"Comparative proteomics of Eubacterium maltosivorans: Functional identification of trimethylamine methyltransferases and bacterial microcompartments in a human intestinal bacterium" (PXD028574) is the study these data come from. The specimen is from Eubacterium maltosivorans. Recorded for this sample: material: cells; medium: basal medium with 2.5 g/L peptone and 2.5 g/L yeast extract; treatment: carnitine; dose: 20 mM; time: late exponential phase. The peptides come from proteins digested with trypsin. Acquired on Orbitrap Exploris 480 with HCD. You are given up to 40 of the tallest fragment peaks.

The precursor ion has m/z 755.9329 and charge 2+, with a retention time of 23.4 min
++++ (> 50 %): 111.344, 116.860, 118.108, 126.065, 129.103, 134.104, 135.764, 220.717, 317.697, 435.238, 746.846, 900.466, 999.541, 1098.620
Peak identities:
y8: 900.466
y9 +V: 999.541
y10 +V: 1098.620
Suggested sequence: GKNIVVLLPDTGER [60%]
Precursor neutral mass: 1509.851 Da